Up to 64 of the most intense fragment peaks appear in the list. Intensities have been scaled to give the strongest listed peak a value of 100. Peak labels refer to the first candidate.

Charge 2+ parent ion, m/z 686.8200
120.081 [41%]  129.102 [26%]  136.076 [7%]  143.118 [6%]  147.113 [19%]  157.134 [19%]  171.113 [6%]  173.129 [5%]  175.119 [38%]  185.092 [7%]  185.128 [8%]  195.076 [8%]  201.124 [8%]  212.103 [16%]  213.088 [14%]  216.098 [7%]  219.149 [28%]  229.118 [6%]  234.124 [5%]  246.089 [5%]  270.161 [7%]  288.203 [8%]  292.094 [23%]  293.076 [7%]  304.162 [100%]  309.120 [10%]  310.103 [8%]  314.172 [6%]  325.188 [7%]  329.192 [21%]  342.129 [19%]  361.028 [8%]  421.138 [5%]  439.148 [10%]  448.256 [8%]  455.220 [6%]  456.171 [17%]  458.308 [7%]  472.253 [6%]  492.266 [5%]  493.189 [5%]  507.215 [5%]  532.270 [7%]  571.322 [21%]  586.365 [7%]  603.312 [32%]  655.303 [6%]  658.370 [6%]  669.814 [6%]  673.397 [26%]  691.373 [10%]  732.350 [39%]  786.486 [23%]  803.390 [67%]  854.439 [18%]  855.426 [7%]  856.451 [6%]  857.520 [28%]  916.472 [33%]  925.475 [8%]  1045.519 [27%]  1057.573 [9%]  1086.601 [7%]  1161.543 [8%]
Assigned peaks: 304.162 -> y2+, 803.390 -> y7+, 732.350 -> y6+, 175.119 -> y1+, 916.472 -> y8+, 603.312 -> y5+, 1045.519 -> y9+, 157.134 -> int(LA-CO), 342.129 -> int(PDE), 456.171 -> b4+, 212.103 -> b2+, 213.088 -> int(PD), 439.148 -> b4-NH3+, 309.120 -> b3-H2O+, 195.076 -> b2-NH3+, 310.103 -> b3-NH3+, 185.128 -> int(LA), 201.124 -> int(LD-CO), 185.092 -> int(PD-CO), 532.270 -> y4+, 229.118 -> int(LD), 314.172 -> int(ELA)
Putative peptide: NPDELAEALDER at M+1 - high, 90%
Mods: none; Theoretical neutral mass: 1370.6314 Da; Protein match: PDZ domain-containing protein GIPC1 (GIPC1, O14908); Position in protein: 296-307; Observed mass: 1371.625 Da (M+1 peak); Order not shown by the fragments: N1-P2, L9-D10

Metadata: The specimen is from Homo sapiens. Cleavage enzyme: trypsin. Ion dissociation was performed by HCD.